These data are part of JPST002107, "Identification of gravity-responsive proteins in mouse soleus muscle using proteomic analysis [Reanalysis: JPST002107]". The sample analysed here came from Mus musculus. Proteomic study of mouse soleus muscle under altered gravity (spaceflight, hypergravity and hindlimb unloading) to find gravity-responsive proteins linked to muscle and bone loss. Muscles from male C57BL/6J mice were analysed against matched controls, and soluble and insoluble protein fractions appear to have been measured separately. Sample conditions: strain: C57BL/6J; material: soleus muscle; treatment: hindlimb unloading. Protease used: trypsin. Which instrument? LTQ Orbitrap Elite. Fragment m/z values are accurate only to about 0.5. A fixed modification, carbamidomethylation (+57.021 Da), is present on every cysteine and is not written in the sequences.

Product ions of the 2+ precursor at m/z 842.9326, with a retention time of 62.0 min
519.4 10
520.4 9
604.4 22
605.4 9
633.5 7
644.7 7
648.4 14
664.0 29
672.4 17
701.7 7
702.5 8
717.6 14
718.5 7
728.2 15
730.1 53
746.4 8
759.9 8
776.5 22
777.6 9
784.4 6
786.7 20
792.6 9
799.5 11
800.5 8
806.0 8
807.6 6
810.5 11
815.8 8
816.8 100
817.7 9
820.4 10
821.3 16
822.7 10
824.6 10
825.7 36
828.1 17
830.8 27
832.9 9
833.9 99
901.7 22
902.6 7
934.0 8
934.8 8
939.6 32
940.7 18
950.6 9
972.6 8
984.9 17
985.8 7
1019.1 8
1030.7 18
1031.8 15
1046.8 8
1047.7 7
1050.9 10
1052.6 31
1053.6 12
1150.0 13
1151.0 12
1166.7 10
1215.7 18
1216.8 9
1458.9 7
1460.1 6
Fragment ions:
519.4: y4
648.4: y5
776.5: y6
939.6: y7
1052.6: y8
1215.7: y9
672.4: y10^2
1458.9: y11
730.1: y11^2
786.7: y12^2
633.5: b5
746.4: b6
1166.7: b9
833.9: p-H2O^2
777.6: y6 iso1
940.7: y7 iso1
1053.6: y8 iso1
1216.8: y9 iso1
Possible sequences: {"ILDQYLYKEGWEK": "almost certain, 99%"}
Calculated monoisotopic mass: 1683.8508 Da; Mass error: -0.1 ppm; Explained intensity: 39%; Bonds covered: 9 of 12; Species: Mus musculus; Measured neutral mass: 1683.851 Da; Residues the ladder does not order: G10-K13